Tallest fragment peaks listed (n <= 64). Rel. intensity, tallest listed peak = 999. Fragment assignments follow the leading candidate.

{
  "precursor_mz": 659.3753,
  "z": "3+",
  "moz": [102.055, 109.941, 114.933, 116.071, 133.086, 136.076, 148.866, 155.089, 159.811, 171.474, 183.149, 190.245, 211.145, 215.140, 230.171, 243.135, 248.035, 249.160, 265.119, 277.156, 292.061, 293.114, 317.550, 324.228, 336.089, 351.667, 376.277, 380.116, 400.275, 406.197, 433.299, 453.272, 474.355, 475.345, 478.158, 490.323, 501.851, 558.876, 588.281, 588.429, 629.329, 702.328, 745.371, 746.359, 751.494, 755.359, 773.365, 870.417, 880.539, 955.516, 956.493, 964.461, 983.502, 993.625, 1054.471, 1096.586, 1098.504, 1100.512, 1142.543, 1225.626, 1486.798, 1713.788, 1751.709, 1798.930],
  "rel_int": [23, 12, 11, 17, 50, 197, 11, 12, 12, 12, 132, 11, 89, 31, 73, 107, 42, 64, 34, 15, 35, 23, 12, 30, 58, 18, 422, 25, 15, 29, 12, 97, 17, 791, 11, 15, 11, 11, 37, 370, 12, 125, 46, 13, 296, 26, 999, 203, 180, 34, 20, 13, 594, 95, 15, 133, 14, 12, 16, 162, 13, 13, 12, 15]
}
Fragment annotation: {"376.28": "y1 +K[TMT6plex]", "475.35": "y2 +V", "588.43": "y3 +I", "751.49": "y4 +Y", "880.54": "y5 +E", "993.63": "y6 +L", "588.28": "b3 +[TMT6plex]-QDD", "702.33": "b5 +GG", "773.37": "b6 +A", "870.42": "b7 +P", "983.50": "b8 +I", "1096.59": "b9 +L", "1225.63": "b10 +E", "755.36": "b6-H2O", "745.37": "a6", "183.15": "internal PI-CO", "211.15": "internal PI", "215.14": "internal LE-CO", "243.14": "internal LE", "249.16": "internal YI-CO", "265.12": "internal EY-CO", "277.16": "internal YI", "293.11": "internal EY", "324.23": "internal PIL", "406.20": "internal LEY", "453.27": "internal PILE", "102.06": "imm E", "136.08": "imm Y", "230.17": "intact tag"}
Best match: [TMT6plex]-QDDGGAPILEYIVK[TMT6plex]
Match confidence: high, 99%
PTMs: a TMT 6/10/11-plex tag on the N-terminus and a TMT 6/10/11-plex tag on K14 | Elemental formula: C84[13C]8H148N18[15N]2O27 | Theoretical neutral mass: 1975.1032 Da | Mass error: +0.4 ppm | Intensity explained: 90% | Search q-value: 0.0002 | Protein: Neural cell adhesion molecule 2 (Ncam2, O35136) | Location: 616-629

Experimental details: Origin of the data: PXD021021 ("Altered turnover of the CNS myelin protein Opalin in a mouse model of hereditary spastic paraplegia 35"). The sample under study is from Mus musculus. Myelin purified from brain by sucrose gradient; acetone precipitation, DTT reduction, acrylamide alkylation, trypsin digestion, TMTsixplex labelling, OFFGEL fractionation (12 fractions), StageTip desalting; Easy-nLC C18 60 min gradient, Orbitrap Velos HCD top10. Conditions of this sample: material: brain myelin; mixed conditions: wild type and FA2H knockout at 6, 13 and 17 months. Protease used: trypsin. The mass spectrometer was LTQ Orbitrap Velos. These are deconvoluted peaks, so an ion of higher charge, the precursor included, can appear at its 1+ m/z.